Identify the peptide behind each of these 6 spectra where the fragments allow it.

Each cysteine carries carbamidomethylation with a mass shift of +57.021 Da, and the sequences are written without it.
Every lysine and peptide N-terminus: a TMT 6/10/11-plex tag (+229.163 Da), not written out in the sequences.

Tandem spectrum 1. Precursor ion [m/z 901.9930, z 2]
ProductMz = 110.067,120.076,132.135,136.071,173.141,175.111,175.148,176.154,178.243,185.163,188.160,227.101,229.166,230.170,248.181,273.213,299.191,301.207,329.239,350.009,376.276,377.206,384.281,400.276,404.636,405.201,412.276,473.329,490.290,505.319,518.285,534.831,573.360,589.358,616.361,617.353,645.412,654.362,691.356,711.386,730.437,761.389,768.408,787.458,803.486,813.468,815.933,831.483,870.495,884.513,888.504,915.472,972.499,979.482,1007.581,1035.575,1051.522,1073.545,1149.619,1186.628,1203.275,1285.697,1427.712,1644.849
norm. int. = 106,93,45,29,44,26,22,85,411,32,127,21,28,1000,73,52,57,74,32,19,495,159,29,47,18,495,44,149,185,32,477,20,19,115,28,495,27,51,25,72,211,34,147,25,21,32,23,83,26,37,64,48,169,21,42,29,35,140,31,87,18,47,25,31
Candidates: unassigned

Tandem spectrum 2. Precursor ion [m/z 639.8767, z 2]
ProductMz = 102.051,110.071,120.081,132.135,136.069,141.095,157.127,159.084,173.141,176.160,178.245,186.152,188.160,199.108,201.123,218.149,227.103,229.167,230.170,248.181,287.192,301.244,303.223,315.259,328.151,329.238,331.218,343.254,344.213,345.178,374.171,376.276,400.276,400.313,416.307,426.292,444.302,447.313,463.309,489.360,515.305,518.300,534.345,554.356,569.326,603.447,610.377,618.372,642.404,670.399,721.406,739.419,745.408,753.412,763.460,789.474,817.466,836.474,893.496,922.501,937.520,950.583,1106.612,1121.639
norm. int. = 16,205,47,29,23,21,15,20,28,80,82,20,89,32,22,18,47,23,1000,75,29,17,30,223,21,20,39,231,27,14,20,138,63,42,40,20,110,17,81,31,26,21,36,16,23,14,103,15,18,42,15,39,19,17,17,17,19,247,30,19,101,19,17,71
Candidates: no confident match

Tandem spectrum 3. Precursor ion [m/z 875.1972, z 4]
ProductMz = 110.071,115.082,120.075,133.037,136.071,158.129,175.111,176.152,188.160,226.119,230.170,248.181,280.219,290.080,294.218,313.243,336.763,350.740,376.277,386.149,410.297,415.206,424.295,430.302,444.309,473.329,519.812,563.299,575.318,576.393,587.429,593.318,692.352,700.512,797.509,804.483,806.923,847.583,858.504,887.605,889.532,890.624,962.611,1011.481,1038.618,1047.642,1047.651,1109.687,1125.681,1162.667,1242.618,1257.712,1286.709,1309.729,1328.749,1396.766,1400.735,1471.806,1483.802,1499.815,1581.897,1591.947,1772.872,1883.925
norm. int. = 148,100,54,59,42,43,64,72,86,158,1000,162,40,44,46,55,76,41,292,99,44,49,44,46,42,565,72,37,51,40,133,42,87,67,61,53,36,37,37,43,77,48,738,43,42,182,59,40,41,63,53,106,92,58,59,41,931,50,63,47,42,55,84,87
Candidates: not identified

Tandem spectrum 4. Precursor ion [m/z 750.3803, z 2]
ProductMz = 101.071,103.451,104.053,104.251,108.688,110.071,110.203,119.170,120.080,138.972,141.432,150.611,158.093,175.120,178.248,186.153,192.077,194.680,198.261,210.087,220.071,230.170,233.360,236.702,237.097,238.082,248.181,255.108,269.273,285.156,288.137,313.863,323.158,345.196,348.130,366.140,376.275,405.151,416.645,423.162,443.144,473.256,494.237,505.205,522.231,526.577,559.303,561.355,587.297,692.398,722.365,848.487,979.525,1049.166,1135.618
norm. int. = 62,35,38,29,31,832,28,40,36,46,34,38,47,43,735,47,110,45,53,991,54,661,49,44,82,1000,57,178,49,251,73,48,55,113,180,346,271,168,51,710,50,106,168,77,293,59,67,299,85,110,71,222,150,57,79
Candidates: none found

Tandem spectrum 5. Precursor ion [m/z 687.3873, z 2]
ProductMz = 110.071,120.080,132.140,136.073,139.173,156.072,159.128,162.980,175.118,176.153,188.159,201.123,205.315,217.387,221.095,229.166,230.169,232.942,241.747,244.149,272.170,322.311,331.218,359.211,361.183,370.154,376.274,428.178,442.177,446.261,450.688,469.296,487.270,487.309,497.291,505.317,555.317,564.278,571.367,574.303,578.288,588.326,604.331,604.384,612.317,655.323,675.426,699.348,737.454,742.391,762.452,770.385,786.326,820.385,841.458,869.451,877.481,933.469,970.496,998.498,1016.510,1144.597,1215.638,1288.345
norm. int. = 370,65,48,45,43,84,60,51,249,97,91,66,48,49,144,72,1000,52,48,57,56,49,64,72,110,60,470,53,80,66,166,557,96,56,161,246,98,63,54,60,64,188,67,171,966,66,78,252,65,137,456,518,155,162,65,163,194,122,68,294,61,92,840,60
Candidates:
1. EPENALDK [25%]
Fragment ions: 376.274 is y1; 604.384 is y3; 675.426 is y4; 359.211 is b1; 699.348 is b4; 770.385 is b5; 998.498 is b7; 331.218 is a1; 742.391 is a5; 970.496 is a7; 230.169 is cleaved tag

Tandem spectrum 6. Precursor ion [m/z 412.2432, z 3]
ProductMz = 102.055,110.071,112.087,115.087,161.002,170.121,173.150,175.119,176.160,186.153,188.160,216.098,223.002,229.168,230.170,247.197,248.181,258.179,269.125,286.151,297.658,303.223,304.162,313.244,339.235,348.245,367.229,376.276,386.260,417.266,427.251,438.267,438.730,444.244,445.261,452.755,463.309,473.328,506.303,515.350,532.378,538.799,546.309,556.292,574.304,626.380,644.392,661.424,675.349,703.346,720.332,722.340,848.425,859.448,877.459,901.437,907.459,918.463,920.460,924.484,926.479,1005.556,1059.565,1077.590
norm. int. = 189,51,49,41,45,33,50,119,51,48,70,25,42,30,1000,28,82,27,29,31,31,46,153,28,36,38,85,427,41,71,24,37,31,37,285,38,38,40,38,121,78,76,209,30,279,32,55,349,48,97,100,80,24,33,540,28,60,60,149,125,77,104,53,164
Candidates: none found

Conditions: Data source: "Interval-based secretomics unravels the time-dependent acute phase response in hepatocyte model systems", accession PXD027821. In terms of species, the sample is from Homo sapiens. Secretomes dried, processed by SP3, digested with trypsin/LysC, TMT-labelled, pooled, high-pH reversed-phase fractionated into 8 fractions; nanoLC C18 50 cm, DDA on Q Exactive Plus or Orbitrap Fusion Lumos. Proteins were digested with trypsin.